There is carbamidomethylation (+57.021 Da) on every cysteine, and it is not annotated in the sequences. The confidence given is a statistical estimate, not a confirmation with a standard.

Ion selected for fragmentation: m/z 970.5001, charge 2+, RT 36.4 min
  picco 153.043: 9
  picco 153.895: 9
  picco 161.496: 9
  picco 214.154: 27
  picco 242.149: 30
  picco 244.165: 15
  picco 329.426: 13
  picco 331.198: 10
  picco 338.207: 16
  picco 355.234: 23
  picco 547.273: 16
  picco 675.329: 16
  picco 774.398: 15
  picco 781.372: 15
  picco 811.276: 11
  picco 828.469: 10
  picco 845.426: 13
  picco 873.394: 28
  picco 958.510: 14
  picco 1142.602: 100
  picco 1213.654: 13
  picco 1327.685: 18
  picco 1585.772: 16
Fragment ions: {"y2": 244.165, "y3": 331.198, "y5": 547.273, "y6": 675.329, "y7": 774.398, "y8": 845.426, "y9": 958.510, "y11": 1142.602, "y12": 1213.654, "y13": 1327.685, "y15": 1585.772, "b2": 242.149, "b3": 355.234, "b3-NH3": 338.207, "b7-NH3": 781.372, "a2": 214.154}
Plausible peptides:
  QLIEENAPSLAVQSESPK (prob. 99%)
Molecular formula: C83H138N22O31
Matched intensity: 80%
Cleavages seen: 12 of 17
Species: Flavobacterium johnsoniae
Order not shown by the fragments: Q1-L2, P8-S9, S14-E15, P17-K18

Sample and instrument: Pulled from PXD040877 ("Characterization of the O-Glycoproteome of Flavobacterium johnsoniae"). Derived from Flavobacterium johnsoniae UW101. Cleaved with trypsin. Measured on Orbitrap Fusion Lumos.